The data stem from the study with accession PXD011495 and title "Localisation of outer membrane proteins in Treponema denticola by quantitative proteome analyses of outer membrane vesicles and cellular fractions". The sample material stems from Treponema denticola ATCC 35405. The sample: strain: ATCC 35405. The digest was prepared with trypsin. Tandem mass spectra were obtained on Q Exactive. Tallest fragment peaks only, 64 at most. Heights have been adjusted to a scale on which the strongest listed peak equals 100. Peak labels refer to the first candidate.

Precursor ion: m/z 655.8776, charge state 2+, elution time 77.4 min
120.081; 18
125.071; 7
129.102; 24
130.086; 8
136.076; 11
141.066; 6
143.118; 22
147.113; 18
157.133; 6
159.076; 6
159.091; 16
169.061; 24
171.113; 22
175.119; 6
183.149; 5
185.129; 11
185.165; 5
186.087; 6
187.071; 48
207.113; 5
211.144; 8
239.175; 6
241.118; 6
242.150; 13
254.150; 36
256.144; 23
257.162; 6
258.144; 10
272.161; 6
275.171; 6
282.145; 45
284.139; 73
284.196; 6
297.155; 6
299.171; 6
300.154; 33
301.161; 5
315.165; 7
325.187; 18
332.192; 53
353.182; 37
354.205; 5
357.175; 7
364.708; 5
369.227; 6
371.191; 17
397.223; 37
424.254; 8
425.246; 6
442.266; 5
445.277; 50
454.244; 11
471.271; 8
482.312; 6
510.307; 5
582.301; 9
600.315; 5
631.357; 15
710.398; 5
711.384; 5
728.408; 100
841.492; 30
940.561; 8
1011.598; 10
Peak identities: 129.10 -> y1-H2O; 130.09 -> y1-NH3; 143.12 -> internal-GI-CO; 147.11 -> y1; 157.13 -> internal-IA-CO; 159.08 -> a2; 159.09 -> immonium W; 169.06 -> b2-H2O; 171.11 -> internal-GI; 183.15 -> internal-LP-CO; 185.13 -> internal-IA; 186.09 -> internal-GQ; 187.07 -> b2; 211.14 -> internal-LP; 242.15 -> internal-GIA; 256.14 -> internal-PW-CO; 257.16 -> y2-H2O; 258.14 -> y2-NH3; 272.16 -> a3; 275.17 -> y2; 282.15 -> b3-H2O; 284.14 -> internal-PW; 284.20 -> internal-IAV; 299.17 -> internal-IGQ; 300.15 -> b3; 315.17 -> y3-NH3; 332.19 -> y3; 353.18 -> b4-H2O; 364.71 -> y6++; 371.19 -> b4; 397.22 -> internal-LPW; 445.28 -> y4; 454.24 -> internal-PWIG; 510.31 -> internal-LPWI; 582.30 -> internal-PWIGQ; 631.36 -> y5; 711.38 -> y6-NH3; 728.41 -> y6; 841.49 -> y7; 940.56 -> y8; 1011.60 -> y9
Peptide candidates:
1) EGIAVLPWIGQK (99%)
PTMs: none
Elemental formula: C62H99N15O16
Theoretical neutral mass: 1309.7394 Da
Precursor mass error: +0.9 ppm
Intensity explained: 82%
Cleavages seen: 10 of 11
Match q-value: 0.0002
Observed mass: 1309.741 Da